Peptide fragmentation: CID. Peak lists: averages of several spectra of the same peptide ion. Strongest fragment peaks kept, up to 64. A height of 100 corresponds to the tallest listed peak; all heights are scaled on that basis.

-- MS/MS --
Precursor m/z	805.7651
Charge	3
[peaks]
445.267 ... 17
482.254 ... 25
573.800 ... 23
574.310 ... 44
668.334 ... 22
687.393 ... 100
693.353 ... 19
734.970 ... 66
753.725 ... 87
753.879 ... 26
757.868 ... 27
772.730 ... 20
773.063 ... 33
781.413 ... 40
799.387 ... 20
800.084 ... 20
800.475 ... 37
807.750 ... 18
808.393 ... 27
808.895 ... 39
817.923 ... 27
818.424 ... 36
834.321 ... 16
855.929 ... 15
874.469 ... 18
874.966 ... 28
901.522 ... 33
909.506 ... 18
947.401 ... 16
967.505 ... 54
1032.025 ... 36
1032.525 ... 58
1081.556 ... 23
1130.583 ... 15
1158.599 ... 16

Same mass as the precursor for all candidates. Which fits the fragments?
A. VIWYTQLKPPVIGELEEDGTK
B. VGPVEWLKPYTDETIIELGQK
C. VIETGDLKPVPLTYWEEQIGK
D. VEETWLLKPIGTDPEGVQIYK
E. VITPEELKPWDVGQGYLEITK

B, VGPVEWLKPYTDETIIELGQK.

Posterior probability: 99%
Fragment ions:
- y(4)+, 445.267
- b(5)+, 482.254
- y(5)+, 574.310
- b(6)+, 668.334
- y(6)+, 687.393
- b(12)++, 693.353
- y(19)+++, 753.725
- y(13)++, 753.879
- b(13)++, 757.868
- y(20)+++, 772.730
- y(20)+++ isotope, 773.063
- b(7)+, 781.413
- b(14)-H2O++, 799.387
- precursor-NH3+++, 800.084
- y(7)+, 800.475
- b(14)++, 808.393
- b(14)++ isotope, 808.895
- y(14)++, 817.923
- y(14)++ isotope, 818.424
- b(15)-H2O++, 855.929
- y(15)++, 874.469
- y(15)++ isotope, 874.966
- y(8)+, 901.522
- b(8)+, 909.506
- y(16)++, 967.505
- y(17)++, 1032.025
- y(17)++ isotope, 1032.525
- y(18)++, 1081.556
- y(20)++, 1158.599